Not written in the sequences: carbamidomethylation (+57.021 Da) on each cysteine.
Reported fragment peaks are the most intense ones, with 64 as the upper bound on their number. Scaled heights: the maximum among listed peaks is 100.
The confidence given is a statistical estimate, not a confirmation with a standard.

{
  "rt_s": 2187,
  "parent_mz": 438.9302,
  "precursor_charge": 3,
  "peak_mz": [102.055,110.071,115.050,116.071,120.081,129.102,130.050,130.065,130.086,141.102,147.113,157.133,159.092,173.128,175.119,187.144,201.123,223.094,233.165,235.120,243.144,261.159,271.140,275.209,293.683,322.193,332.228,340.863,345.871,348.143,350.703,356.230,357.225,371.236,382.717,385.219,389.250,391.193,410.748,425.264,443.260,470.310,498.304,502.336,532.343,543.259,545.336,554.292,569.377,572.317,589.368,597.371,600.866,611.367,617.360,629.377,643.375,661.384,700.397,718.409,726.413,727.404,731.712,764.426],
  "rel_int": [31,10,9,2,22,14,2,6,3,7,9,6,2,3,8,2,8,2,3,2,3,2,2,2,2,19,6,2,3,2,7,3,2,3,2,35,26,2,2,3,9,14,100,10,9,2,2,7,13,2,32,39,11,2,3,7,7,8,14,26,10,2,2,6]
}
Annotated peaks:
102.06: imm(E)
120.08: b2-NH3²⁺
129.10: y1-H2O
130.09: y1-NH3
147.11: y1
173.13: internal SL-CO
201.12: internal SL
350.70: y5-H2O²⁺
356.23: internal LK[+114.0429]
357.23: a3
385.22: b3
389.25: y2
443.26: internal SLK[+114.0429]
470.31: a4
498.30: b4
502.34: y3
569.38: a5
589.37: y4
597.37: b5
700.40: y5-H2O
718.41: y5
726.41: b6
Best match: RVELVESLK[+114.0429]K
How sure: near certain, 99%
Chemical formula: C57H103N17O18
Calculated monoisotopic mass: 1313.7667 Da
Precursor mass error: +1.6 ppm
Bonds covered: 7 of 9
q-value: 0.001
Source protein: Lipid droplet-regulating VLDL assembly factor AUP1 (Aup1, P70295)
Protein positions: 135-144
Protein's organism: Mus musculus
Observed mass: 1313.769 Da

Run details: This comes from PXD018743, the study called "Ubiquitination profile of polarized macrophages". Taxon: Mus musculus. Sample details: material: macrophages; treatment: vehicle (PBS); extract: K-ε-GG ubiquitin remnant peptide enrichment. Cleavage enzyme: trypsin. Spectra were recorded on Q Exactive using HCD fragmentation.